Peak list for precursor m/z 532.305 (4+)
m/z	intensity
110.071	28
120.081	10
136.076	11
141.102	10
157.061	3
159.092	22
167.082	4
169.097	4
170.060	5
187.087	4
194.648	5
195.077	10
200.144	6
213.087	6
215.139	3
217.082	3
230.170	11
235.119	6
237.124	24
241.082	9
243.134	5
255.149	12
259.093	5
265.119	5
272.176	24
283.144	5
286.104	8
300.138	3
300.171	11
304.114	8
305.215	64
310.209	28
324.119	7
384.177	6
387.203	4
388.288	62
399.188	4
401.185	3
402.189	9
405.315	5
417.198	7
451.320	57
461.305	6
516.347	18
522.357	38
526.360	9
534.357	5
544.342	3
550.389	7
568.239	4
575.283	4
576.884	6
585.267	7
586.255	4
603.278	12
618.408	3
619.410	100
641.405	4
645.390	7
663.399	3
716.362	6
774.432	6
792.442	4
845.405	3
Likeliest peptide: WLSSEIEETK(+304.21)PAK(+304.21) 0.99
Modified residues: a TMTpro tag on K10 and a TMTpro tag on K13 | Theoretical neutral mass: 2125.1916 Da | Intensity explained: 64% | Backbone bonds with an ion: 10 of 12 | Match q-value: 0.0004 | Source protein: NADH dehydrogenase [ubiquinone] 1 alpha subcomplex subunit 9, mitochondrial (Ndufa9, Q9DC69) | Order taken from the database: W1-L2, S4-E5
Ion assignments: 451.32 is y1+, 522.36 is y2+, 619.41 is y3+, 310.21 is y3++, 526.36 is y4++, 576.88 is y5++, 641.41 is y6++, 300.17 is b2+, 387.20 is b3+, 603.28 is b5+, 716.36 is b6+, 845.41 is b7+, 585.27 is b5-H2O+, 272.18 is a2+, 575.28 is a5+, 141.10 is internal PA-CO, 169.10 is internal PA, 215.14 is internal EI-CO, 217.08 is internal SE, 241.08 is internal EE-H2O, 243.13 is internal EI, 259.09 is internal EE, 286.10 is internal SSE-H2O, 304.11 is internal SSE, 417.20 is internal LSSE, 516.35 is internal TK(+304.21)-H2O, 534.36 is internal TK(+304.21), 645.39 is internal ETK(+304.21)-H2O, 663.40 is internal ETK(+304.21), 792.44 is internal EETK(+304.21), 159.09 is Imm-W, 305.22 is cleaved tag

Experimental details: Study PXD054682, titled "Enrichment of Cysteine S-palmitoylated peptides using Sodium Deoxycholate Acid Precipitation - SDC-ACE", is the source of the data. The study's record names Acyrthosiphon pisum and Mus musculus. Sample details: material: tissue membrane protein fraction (pooled TMT mix of six tissues); tmt channels: kidney, heart, brain, liver, brown adipose tissue, white adipose tissue (2 replicates each), tissue mixture; extract: SDC-ACE enriched de-palmitoylated peptides; method: TMTpro labelling, high pH RP fractionation, Orbitrap Exploris 480, HCD; fraction: high pH fraction 05. Proteins were cut into peptides with trypsin. These are HCD spectra.